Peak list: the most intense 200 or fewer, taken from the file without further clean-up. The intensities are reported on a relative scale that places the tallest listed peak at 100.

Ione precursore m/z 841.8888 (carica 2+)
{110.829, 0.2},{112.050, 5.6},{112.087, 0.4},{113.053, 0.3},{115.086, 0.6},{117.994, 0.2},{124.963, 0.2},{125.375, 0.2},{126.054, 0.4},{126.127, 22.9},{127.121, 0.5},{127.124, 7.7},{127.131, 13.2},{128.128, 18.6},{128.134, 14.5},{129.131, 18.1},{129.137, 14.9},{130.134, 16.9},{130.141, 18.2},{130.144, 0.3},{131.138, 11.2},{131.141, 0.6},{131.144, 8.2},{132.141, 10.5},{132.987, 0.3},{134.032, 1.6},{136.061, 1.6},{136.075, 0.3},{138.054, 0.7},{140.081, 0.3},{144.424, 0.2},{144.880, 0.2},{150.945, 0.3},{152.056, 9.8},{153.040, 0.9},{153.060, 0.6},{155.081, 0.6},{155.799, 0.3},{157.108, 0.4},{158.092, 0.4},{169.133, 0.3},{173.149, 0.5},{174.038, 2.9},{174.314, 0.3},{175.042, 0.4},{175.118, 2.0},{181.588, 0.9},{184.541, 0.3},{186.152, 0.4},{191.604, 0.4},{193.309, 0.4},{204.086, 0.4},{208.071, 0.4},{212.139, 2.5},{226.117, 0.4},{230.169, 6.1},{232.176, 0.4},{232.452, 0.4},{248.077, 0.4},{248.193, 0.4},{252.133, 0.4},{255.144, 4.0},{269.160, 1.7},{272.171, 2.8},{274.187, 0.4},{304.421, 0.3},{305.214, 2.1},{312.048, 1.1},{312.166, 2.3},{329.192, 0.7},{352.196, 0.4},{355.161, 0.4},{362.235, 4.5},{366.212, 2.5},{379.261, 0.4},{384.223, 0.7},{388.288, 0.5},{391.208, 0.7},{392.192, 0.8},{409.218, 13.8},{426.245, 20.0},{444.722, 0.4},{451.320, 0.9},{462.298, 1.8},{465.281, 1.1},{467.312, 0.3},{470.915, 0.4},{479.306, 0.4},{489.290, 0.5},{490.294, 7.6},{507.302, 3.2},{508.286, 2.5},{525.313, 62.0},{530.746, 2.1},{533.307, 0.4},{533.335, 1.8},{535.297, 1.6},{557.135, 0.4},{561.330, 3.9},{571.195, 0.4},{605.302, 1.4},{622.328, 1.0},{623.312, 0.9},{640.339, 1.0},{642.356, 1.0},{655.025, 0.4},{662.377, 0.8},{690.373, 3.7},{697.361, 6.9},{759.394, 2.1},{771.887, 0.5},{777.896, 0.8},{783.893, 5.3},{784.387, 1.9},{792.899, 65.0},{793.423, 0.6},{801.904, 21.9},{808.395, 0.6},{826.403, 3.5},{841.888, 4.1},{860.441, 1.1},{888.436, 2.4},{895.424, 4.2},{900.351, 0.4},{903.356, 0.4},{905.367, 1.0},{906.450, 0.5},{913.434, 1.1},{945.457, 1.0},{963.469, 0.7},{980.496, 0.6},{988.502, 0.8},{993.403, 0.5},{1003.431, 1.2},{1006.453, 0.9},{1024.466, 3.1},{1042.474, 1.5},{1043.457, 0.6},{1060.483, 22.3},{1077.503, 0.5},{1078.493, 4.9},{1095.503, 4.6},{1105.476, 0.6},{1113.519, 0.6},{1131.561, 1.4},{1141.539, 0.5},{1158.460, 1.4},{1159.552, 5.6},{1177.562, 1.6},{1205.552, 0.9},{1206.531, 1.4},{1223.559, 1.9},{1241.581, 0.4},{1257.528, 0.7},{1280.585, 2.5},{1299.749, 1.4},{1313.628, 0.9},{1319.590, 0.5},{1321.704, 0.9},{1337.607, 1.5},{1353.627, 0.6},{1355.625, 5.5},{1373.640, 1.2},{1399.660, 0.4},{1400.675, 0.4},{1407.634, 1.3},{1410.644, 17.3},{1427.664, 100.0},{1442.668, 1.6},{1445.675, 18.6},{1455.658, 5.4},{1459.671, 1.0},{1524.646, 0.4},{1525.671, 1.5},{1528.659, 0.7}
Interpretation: [+304.2071]-GQAES[+79.9663]EGDVPGPR [firm]
Precursor mass error: -0.2 ppm; Bonds covered: 12 of 12; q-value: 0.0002; Protein's organism: Mus musculus; Precursor neutral mass: 1681.763 Da
Peak annotations: 792.899: prec-H3PO4++ | 525.313: y5 | 126.127: reporter | 1060.483: b8-H3PO4 | 426.245: y4 | 128.128: reporter | 130.141: reporter | 129.131: reporter | 130.134: reporter | 129.137: reporter | 128.134: reporter | 409.218: y4-NH3 | 127.131: reporter | 131.138: reporter | 132.141: reporter | 131.144: reporter | 127.124: reporter | 490.294: b2 | 697.361: y7 | 1159.552: b9-H3PO4 | 1095.503: y11-H3PO4 | 362.235: b1 | 895.424: y9-H3PO4 | 841.888: prec++ | 255.144: y2-NH3 | 561.330: b3 | 690.373: b4 | 826.403: y8 | 1024.466: y10-H3PO4 | 272.171: y2 | 508.286: y5-NH3 | 888.436: b6-H3PO4 | 312.166: y3-NH3 | 759.394: b5-H3PO4 | 305.214: intact tag | 175.118: y1 | 1223.559: y12-H3PO4 | 533.335: a3 | 462.298: a2 | 1158.460: b8 | 622.328: y6-H2O | 945.457: b7-H3PO4 | 640.339: y6 | 623.312: y6-NH3 | 1313.628: b11-H3PO4 | 662.377: a4 | 329.192: y3 | 1257.528: b9 | 155.081: internal PG | 808.395: y8-H2O | 131.141: reporter | 127.121: reporter | 993.403: y9 | 252.133: internal PGP | 158.092: y1-NH3 | 112.087: R-NH3 immonium | 157.108: y1-H2O | 130.144: reporter

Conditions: Sample from Mus musculus. Protease: trypsin. Measured on Orbitrap Fusion Lumos.